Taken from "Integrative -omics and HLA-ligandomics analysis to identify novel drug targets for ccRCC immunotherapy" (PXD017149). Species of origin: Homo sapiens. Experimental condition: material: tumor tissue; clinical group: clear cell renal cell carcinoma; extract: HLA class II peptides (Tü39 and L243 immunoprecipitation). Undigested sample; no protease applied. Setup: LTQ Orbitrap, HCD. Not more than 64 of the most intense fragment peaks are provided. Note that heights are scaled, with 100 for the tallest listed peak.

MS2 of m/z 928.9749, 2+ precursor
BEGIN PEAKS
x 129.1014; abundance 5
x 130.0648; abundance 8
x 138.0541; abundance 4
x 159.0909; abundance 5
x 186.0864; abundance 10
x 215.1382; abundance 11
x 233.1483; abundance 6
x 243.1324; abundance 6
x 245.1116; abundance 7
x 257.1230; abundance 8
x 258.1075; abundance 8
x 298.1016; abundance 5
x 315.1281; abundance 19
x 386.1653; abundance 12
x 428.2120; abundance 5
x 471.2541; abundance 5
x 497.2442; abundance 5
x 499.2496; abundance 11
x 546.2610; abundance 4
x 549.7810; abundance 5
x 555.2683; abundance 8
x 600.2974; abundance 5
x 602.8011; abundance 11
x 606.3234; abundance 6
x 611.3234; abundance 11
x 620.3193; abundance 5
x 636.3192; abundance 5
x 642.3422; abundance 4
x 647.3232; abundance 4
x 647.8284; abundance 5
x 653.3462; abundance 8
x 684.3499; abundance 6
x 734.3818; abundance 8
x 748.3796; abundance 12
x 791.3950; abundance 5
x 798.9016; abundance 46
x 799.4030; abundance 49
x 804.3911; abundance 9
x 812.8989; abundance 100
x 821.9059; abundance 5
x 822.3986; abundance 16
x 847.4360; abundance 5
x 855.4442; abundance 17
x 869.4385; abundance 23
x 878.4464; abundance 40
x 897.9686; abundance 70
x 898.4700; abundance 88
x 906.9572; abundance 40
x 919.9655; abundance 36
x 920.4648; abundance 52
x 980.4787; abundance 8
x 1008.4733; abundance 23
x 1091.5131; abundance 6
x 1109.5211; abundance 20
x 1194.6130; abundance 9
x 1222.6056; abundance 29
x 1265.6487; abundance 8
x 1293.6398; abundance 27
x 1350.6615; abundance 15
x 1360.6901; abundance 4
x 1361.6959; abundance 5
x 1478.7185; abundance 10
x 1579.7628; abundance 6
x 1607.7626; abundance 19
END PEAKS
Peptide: [-17.0265]-QQTRRWWTLAGQEIT
Match probability: 99%
Runners-up: -
Chemical formula: C83H125N25O24
Mass error: +1.2 ppm
Explained intensity: 52%
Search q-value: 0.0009
Source protein: Stabilin-1 (STAB1, Q9NY15)
Species: Homo sapiens
Observed mass: 1855.935 Da
Order not fixed by the main ion series: Q1-R4, W6-L9, A10-G11
Matched peaks: 159.0909: immonium W | 186.0864: int(GQ) | 215.1382: y_2-H2O | 233.1483: y_2 | 243.1324: int(EI) | 257.1230: int(AGQ) | 258.1075: int(QE) | 315.1281: int(GQE) | 386.1653: int(AGQE) | 428.2120: int(GQEI) | 497.2442: b_4 | 555.2683: b_8-NH3^2 | 600.2974: y_6-H2O | 620.3193: b_9^2 | 636.3192: b_5-NH3 | 647.3232: b_10-NH3^2 | 647.8284: b_10-NH3^2 M+1 | 653.3462: b_5 | 684.3499: b_11^2 | 748.3796: b_12^2 | 804.3911: b_13-NH3^2 | 812.8989: b_13^2 | 822.3986: b_6-NH3 | 869.4385: b_14^2 | 919.9655: precursor-H2O^2 | 920.4648: precursor-NH3^2 | 1008.4733: b_7-NH3 | 1109.5211: b_8-NH3 | 1222.6056: b_9-NH3 | 1293.6398: b_10-NH3 | 1350.6615: b_11-NH3 | 1360.6901: y_11 | 1361.6959: y_11 M+1 | 1478.7185: b_12-NH3 | 1607.7626: b_13-NH3